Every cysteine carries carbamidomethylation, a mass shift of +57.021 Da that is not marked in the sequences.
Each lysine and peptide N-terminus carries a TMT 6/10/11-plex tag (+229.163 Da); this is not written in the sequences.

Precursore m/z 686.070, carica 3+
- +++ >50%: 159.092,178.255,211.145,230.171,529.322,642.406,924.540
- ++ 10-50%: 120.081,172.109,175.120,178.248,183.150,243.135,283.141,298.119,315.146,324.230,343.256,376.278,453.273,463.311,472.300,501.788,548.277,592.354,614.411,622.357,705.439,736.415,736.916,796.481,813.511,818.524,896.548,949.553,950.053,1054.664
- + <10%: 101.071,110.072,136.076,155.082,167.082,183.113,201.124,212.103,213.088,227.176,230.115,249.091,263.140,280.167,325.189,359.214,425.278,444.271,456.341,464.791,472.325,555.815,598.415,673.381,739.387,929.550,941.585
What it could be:
1. ELGLPGQWQIIESK, very strong, 99%
Molecular formula: C89[13C]8H156N20[15N]2O26 | Theoretical neutral mass: 2055.1770 Da | Backbone bonds with an ion: 11 of 13 | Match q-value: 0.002 | Protein: Nitroreductase (Dhaf_2590, B8FVA8) | Location: 255-268 | Species: Desulfitobacterium hafniense | Precursor neutral mass: 2055.188 Da | Order not fixed by the main ion series: P5-G6, W8-Q9
Ions assigned:
immonium Q	101.071
immonium W	159.092
cleaved tag	230.171
int. PGQ	283.141
int. GLPG	325.189
b1	359.214
y1	376.278
y2	463.311
y6-H2O^2	464.791
b2	472.300
b3	529.322
y3	592.354
a4	614.411
y8-NH3^2	622.357
b4	642.406
y4	705.439
b6	796.481
y5	818.524
a7	896.548
b7	924.540
y6-NH3	929.550

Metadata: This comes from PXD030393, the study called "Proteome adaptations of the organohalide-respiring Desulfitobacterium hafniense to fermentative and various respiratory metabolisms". The sample derives from Desulfitobacterium hafniense DCB-2. The sample: strain: DCB-2; material: cells; extract: OFF-Gel peptide fraction; fraction: 02. The protease used was trypsin. Instrument and fragmentation method: Orbitrap Fusion Lumos, HCD.